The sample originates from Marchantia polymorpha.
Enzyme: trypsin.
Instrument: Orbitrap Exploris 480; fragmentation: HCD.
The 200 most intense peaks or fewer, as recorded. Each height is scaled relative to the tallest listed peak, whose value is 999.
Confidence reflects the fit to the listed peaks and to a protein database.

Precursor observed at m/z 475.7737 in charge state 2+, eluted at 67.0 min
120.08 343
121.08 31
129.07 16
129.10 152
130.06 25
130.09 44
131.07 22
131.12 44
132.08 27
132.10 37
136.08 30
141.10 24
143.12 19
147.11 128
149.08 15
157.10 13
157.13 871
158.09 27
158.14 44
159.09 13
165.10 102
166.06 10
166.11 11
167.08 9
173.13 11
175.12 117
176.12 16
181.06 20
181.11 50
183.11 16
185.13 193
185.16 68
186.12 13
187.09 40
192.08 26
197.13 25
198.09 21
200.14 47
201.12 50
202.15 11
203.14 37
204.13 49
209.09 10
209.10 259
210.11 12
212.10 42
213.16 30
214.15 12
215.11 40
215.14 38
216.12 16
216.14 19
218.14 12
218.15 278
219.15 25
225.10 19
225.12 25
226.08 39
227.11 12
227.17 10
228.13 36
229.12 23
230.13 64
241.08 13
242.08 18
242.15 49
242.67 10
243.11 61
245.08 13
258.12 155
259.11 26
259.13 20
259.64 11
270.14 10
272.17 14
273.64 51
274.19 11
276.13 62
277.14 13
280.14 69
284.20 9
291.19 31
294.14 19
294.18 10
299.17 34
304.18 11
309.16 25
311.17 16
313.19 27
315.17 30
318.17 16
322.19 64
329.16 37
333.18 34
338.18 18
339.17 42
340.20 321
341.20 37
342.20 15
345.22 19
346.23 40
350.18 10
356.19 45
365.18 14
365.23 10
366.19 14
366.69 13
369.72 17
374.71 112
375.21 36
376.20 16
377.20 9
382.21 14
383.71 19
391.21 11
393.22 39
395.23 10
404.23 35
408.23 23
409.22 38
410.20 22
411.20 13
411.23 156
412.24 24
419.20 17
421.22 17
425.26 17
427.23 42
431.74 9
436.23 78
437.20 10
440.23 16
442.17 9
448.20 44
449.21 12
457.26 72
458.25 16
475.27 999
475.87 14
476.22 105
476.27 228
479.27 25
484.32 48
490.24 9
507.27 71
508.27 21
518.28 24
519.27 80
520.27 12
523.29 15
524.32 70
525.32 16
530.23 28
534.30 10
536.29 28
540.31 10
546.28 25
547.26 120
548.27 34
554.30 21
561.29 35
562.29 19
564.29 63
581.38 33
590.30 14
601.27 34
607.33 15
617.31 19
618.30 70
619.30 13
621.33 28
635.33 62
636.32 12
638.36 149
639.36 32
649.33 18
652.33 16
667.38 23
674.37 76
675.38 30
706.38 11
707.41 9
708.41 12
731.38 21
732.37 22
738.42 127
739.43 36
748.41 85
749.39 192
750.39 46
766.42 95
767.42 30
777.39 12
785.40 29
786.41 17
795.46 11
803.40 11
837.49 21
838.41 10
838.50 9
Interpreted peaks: 132.10 = y1; 203.14 = y2; 340.20 = y3; 411.23 = y4; 524.32 = y5; 638.36 = y6; 766.42 = y7; 383.71 = y7++; 185.13 = b2; 313.19 = b3; 427.23 = b4; 540.31 = b5; 748.41 = b7; 374.71 = b7++; 322.19 = y3-H2O; 393.22 = y4-H2O; 621.33 = y6-NH3; 311.17 = y6-NH3++; 749.39 = y7-NH3; 431.74 = y8-NH3++; 409.22 = b4-H2O; 410.20 = b4-NH3; 523.29 = b5-NH3; 731.38 = b7-NH3; 366.19 = b7-NH3++; 157.13 = a2; 280.14 = int AHA; 299.17 = int NLA; 356.19 = int LQN; 436.23 = int NLAH; 158.14 = a2 13C; 341.20 = y3 13C; 342.20 = y3 13C2; 375.21 = b7++ 13C; 411.20 = b4-NH3 13C; 412.24 = y4 13C; 525.32 = y5 13C; 639.36 = y6 13C; 750.39 = y7-NH3 13C; 767.42 = y7 13C
Top candidate: ALQNLAHAL [99%]
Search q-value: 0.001